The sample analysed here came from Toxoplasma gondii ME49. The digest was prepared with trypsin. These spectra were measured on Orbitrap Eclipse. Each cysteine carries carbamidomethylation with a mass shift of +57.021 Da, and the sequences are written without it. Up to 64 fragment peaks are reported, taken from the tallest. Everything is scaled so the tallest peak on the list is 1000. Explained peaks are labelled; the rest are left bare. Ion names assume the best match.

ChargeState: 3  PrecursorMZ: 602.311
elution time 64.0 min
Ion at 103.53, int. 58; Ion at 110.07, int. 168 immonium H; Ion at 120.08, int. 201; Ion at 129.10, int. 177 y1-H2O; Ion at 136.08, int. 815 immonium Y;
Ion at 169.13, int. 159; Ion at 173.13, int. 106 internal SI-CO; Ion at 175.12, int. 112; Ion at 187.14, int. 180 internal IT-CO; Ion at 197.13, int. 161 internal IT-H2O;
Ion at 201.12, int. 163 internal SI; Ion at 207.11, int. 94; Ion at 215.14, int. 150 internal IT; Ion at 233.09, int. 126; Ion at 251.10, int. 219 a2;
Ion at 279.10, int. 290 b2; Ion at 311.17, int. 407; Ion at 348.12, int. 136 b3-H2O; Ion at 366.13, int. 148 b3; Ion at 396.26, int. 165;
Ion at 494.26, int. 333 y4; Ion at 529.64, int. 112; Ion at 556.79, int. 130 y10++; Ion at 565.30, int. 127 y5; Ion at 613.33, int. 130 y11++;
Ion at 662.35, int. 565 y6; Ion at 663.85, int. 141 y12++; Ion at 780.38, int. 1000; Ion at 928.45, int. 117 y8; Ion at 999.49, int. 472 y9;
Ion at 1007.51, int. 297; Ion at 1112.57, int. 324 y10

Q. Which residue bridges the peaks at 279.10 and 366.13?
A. Observed 87.03, residue mass 87.03, matched to serine (S).

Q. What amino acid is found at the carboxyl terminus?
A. It is lysine (K).

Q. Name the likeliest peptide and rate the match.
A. YDSITLIAEHPAPYSK (0.99)

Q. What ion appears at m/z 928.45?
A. Assignment for m/z 928.45: y8, i.e. the last 8 residues (EHPAPYSK), charge 1+.

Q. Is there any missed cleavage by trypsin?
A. The peptide contains none.

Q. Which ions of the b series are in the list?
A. b2 and b3.